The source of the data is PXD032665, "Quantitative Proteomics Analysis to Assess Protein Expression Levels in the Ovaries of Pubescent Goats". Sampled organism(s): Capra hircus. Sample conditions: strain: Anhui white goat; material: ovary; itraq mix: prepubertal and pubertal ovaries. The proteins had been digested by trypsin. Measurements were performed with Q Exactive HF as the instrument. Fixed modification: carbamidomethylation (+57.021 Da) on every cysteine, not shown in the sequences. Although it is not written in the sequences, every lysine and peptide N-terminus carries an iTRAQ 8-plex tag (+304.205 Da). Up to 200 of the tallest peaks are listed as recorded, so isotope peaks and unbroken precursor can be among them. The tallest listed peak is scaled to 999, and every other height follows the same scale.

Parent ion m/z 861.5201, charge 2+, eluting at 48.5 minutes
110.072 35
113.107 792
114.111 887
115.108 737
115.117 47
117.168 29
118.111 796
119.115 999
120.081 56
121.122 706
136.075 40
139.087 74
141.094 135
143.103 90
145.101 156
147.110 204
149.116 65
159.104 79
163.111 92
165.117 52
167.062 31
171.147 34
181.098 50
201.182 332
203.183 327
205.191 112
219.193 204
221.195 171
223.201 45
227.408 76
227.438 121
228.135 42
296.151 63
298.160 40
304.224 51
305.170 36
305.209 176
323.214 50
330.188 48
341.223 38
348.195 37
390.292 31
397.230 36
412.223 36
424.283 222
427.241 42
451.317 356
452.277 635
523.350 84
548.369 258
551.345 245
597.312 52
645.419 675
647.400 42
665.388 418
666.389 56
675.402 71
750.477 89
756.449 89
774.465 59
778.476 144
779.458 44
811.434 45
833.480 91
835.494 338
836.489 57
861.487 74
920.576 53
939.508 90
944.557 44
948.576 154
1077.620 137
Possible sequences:
1. FVNLGIEPPK (0.99)
Molecular formula: C67[13C]14H132N18[15N]2O20; Monoisotopic mass: 1721.0337 Da; Mass error: -4.7 ppm; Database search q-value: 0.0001; Protein match: 26S proteasome regulatory subunit 7 (PSMC2, A0A8C2XU47); Species: Capra hircus
Assignments: {"113.11": "reporter", "114.11": "reporter", "115.11": "reporter", "115.12": "reporter", "118.11": "reporter", "119.12": "reporter", "121.12": "reporter", "305.21": "cleaved tag", "424.28": "a1", "451.32": "y1", "452.28": "b1", "523.35": "a2", "548.37": "y2", "551.35": "b2", "645.42": "y3", "665.39": "b3", "666.39": "b3 isotope", "750.48": "a4", "756.45": "y4-H2O", "774.47": "y4", "778.48": "b4", "835.49": "b5", "920.58": "a6", "944.56": "y6", "948.58": "b6", "1077.62": "b7"}